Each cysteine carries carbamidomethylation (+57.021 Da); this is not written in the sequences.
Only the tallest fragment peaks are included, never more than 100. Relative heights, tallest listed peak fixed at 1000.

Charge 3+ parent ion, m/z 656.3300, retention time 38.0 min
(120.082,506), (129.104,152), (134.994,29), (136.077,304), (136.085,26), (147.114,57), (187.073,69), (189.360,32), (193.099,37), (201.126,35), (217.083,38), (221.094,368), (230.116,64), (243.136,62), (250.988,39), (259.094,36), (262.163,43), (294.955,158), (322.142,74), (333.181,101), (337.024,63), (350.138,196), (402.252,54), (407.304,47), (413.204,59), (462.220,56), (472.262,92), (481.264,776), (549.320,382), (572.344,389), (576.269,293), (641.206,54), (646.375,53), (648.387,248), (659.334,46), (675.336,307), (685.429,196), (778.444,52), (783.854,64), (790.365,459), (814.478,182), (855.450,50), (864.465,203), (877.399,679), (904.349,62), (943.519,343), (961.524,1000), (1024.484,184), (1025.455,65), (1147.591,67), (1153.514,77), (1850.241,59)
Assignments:
y1	147.114
y3	333.181
y4	462.220
y5	576.269
y6	675.336
y7	790.365
y8	877.399
y9	1024.484
y10	1153.514
b5	572.344
b6	685.429
b7	814.478
b8	943.519
b8^2	472.262
y1-H2O	129.104
int(EG)	187.073
int(TQ)	230.116
int(IE)	243.136
int(EE)	259.094
int(FSD)	350.138
immonium F	120.082
Best candidate: KTITQIEEFSDVNEGEK, 0.99
Mods: none; Formula: C84H135N21O33; Monoisotopic mass: 1965.9531 Da; Error: +7.6 ppm; Share of listed intensity explained: 50%; Backbone bonds with an ion: 11 of 16; Species: Homo sapiens; Order not fixed by the main ion series: K1-Q5, G15-E16

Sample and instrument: Source species: Homo sapiens. Fragmentation type: HCD.